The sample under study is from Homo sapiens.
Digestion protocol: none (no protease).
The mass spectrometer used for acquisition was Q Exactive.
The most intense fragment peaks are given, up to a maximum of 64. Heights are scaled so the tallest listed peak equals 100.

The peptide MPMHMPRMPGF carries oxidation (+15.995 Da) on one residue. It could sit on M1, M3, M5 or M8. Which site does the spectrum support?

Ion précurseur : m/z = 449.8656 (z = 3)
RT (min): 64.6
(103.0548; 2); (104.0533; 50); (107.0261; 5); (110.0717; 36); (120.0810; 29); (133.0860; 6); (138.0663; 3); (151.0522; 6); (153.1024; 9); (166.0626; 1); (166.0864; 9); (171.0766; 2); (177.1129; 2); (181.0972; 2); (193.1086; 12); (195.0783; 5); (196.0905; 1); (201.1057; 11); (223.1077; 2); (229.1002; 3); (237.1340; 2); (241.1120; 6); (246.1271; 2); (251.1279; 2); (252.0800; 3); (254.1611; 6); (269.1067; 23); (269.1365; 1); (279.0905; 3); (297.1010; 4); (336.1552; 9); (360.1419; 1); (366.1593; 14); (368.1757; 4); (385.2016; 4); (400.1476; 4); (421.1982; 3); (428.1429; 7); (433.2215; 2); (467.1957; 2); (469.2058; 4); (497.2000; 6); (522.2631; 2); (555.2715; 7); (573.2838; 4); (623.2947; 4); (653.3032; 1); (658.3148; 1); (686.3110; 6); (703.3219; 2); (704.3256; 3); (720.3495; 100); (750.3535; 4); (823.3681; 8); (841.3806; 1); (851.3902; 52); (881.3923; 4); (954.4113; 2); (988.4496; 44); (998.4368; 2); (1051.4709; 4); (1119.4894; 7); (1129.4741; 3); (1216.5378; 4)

With the modification at M8, the peptide reads MPMHMPRM(+15.99)PGF. What is seen for y5 at 623.2947, y6 at 720.3495 and b7 at 881.3923 fits M8 and does not fit M5. Ion evidence (y6 at 720.3495, y7 at 851.3902 and y8 at 988.4496) fits M8, not M3. M8 accounts for y6 at 720.3495, y7 at 851.3902 and y8 at 988.4496, which M1 cannot do.

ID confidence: 0.85
Other contenders: MPMHMPRMP(+15.99)GF (confidence 0.15)
Ions assigned for the first candidate:
- y1, 166.09
- y2, 223.11
- y4, 467.20
- y5, 623.29
- y6, 720.35
- y7, 851.39
- y8, 988.45
- y9, 1119.49
- y10, 1216.54
- b2, 229.10
- b3, 360.14
- b4, 497.20
- b7, 881.39
- y6-NH3, 703.32
- a2, 201.11
- a4, 469.21
- internal MH-CO, 241.11
- internal PR, 254.16
- internal MH, 269.11
- internal PMH, 366.16
- internal MPR, 385.20
- internal MHM, 400.15
- internal HMPR, 522.26
- internal PRM(+15.99)PG, 555.27
- internal PMHMPR, 750.35
- immonium M, 104.05
- immonium H, 110.07
- immonium F, 120.08